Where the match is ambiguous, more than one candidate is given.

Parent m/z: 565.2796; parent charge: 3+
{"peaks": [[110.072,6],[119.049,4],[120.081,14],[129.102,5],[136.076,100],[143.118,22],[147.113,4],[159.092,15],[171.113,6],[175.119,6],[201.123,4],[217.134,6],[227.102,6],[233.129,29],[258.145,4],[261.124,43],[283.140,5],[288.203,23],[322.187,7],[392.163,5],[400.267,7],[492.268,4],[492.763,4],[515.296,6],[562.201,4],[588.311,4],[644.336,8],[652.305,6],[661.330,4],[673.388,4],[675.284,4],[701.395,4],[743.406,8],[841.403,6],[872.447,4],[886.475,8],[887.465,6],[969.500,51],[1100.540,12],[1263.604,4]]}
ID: GLYPYMPEVEDRPK (confident, 99%)
Modified residues: none | Formula: C77H116N18O23S | Calculated mass: 1692.8181 Da | Precursor error: -0.7 ppm | Cleavages seen: 10 of 13 | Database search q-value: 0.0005 | Organism: Spodoptera frugiperda | Stretches of unproven order: G1-L2, Y3-P4, R12-P13
Labelled peaks: 129.102 = y1-H2O+, 136.076 = imm(Y), 143.118 = a2+, 147.113 = y1+, 171.113 = b2+, 227.102 = internal-PE, 233.129 = internal-YP-CO, 261.124 = internal-YP, 392.163 = internal-PYM, 400.267 = y3+, 515.296 = y4+, 644.336 = y5+, 743.406 = y6+, 872.447 = y7+, 969.500 = y8+, 1100.540 = y9+, 1263.604 = y10+

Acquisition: The study's record names Spodoptera frugiperda and Trichoplusia ni. Sample conditions: strain: Sf21; material: cells; extract: tryptic peptides, high pH reversed-phase prefractionated; method: MaxQuant Andromeda peak list, HCD FTMS. Digestion of the proteins employed trypsin. Where isotope peaks gave a fragment's charge, it was converted to its singly charged m/z.